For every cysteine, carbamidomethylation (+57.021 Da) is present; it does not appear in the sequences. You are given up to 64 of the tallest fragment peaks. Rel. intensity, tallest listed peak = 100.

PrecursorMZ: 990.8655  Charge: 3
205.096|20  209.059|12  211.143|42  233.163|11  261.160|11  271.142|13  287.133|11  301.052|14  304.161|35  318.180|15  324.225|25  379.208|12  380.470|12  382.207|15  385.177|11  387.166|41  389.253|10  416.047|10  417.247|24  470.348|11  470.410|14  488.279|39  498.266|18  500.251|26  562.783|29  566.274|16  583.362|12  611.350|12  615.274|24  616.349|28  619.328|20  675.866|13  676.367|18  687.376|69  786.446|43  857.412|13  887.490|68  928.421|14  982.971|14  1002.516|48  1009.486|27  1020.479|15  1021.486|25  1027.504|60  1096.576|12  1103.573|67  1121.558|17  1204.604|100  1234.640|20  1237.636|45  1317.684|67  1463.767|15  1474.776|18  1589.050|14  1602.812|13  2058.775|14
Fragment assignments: {"1204.604": "y(11)+", "687.376": "y(6)+", "887.490": "y(8)+", "1317.684": "y(12)+", "1103.573": "y(10)+", "1027.504": "b(11)+", "1002.516": "y(9)+", "1237.636": "b(13)+", "786.446": "y(7)+", "211.143": "PI internal", "488.279": "y(4)+", "304.161": "y(2)+", "616.349": "y(5)+", "1009.486": "b(11)-H2O+", "324.225": "PII internal", "417.247": "y(3)+", "205.096": "FG internal", "498.266": "b(6)+", "318.180": "IFG internal", "928.421": "b(10)+", "271.142": "QAA internal", "611.350": "b(7)+", "287.133": "y(2)-NH3+", "233.163": "IF-CO internal", "261.160": "IF internal"}
Interpretation: GIGQAALDSDVPIIFGVLTTDTVAQAIER (prob. 99%)
Molecular formula: C131H216N34O44; Calculated mass: 2969.5710 Da; Bonds covered: 16 of 28; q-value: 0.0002; From protein: 6,7-dimethyl-8-ribityllumazine synthase (ribE, A0A0K2G9T0); Protein positions: 99-127; Species: Nitrospira moscoviensis; Order taken from the database: G1-A6, D8-D10, P12-I13, I14-V17, E28-R29

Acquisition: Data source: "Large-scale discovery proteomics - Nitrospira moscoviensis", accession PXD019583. Sample: Nitrospira moscoviensis. The peptides come from proteins digested with trypsin. Source instrument: Q Exactive.